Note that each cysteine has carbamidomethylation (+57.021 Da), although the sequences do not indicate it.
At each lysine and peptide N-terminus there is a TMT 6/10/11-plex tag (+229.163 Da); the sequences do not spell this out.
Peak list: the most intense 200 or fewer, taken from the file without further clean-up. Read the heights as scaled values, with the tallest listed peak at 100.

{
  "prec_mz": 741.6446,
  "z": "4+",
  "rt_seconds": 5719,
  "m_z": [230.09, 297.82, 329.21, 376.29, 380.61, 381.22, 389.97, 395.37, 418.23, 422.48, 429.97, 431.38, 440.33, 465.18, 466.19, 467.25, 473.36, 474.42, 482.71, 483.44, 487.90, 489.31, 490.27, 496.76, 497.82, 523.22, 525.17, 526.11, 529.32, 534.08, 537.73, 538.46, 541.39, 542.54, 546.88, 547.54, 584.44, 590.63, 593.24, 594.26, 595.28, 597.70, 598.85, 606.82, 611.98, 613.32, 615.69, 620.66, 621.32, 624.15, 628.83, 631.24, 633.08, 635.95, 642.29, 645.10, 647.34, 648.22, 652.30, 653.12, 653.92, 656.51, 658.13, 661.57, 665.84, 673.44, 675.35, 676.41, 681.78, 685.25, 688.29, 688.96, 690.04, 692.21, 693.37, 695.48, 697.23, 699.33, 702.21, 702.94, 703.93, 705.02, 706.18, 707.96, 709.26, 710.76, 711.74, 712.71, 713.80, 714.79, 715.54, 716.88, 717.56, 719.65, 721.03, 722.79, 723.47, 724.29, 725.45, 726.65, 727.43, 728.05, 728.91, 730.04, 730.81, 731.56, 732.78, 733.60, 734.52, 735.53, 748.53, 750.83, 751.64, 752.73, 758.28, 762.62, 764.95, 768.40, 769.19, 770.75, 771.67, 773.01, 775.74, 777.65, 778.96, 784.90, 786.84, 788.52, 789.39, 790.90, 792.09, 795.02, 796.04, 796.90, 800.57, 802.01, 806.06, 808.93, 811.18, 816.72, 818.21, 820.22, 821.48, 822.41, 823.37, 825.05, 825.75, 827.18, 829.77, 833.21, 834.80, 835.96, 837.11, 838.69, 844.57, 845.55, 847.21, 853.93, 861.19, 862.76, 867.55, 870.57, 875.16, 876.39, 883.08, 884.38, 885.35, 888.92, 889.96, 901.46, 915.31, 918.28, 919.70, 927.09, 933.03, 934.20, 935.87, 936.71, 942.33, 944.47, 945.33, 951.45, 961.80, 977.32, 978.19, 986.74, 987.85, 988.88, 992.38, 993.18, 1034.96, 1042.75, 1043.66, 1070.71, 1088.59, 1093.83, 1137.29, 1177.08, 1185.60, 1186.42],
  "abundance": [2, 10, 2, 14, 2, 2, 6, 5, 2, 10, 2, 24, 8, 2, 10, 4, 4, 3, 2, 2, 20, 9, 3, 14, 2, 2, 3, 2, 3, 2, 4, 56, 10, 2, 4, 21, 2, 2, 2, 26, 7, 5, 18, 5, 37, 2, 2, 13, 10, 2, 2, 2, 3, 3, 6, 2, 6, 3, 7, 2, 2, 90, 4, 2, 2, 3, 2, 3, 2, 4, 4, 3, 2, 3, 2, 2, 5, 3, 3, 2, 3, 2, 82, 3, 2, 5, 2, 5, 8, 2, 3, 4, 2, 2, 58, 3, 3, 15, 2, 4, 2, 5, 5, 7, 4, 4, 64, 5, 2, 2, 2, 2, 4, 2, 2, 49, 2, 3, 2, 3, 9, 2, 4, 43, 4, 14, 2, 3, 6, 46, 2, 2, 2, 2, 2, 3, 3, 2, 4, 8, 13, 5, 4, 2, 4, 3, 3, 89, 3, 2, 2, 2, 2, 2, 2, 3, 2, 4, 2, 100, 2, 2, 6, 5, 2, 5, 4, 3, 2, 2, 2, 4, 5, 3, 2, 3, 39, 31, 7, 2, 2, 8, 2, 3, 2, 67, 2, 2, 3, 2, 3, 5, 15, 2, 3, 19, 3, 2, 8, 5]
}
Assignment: VHQPSTLTFAELVDDYEHYIK - 99%
Formula: C131[13C]8H209N29[15N]2O40
Calculated mass: 2962.5482 Da
Matched intensity: 52%
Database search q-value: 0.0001
Precursor neutral mass: 2962.549 Da
Labelled peaks: 297.82 [b(3)^2+] | 376.29 [y(1)] | 466.19 [b(2)] | 467.25 [b(2) iso1] | 489.31 [y(2)] | 490.27 [y(2) iso1] | 496.76 [b(7)^2+] | 541.39 [y(6)^2+] | 547.54 [b(8)^2+] | 594.26 [b(3)] | 595.28 [b(3) iso1] | 598.85 [y(7)^2+] | 621.32 [b(9)^2+] | 656.51 [b(10)^2+] | 706.18 [y(9)^2+] | 721.03 [b(11)^2+] | 762.62 [y(10)^2+] | 771.67 [b(18)^3+ or y(4)-18] | 777.65 [b(12)^2+] | 790.90 [y(18)^3+] | 818.21 [b(13)-18^2+ or y(11)-18^2+] | 827.18 [y(11)^2+ or b(13)^2+] | 862.76 [y(12)^2+] | 935.87 [y(13)^2+] | 986.74 [y(14)^2+] | 1093.83 [y(16)^2+ or b(8)]

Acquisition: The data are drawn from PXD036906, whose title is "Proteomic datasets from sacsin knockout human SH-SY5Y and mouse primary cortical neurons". The specimen is from Mus musculus. The digestion used trypsin. Fragment ions were generated by CID. Expect fragment mass errors of up to 0.5 m/z.